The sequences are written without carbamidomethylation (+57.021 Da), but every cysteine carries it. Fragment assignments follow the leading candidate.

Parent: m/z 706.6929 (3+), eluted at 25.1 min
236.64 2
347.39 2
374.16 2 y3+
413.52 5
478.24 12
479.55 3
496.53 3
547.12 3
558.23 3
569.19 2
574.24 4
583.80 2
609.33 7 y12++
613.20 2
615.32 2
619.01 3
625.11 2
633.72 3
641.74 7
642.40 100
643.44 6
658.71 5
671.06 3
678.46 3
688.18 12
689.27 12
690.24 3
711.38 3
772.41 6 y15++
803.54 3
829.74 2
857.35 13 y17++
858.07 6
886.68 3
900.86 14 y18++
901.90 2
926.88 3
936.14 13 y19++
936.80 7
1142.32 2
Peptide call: FVASGIDNPAGMKNPTSGNLK (confidence 99%)
Modifications: none | Formula: C91H148N26O30S | Precursor error: -0.3 ppm | From protein: Phospho-2-dehydro-3-deoxyheptonate aldolase (C8U37_11281, A0A2T5IJ43) | Position in protein: 169-189 | Protein's organism: Trichococcus patagoniensis

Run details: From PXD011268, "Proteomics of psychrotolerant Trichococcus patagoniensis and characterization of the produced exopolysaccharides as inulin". Sample organism: Trichococcus patagoniensis. Conditions of this sample: strain: DSM 18806T; material: cells; treatment: growth at 30 °C; extract: French press lysate, in-gel tryptic digest; fraction: gel slice c. Enzymatic digestion was performed using trypsin. Tandem mass spectra were obtained on LTQ Orbitrap by means of CID fragmentation. Fragments were measured at unit resolution, so match them within 0.5 m/z.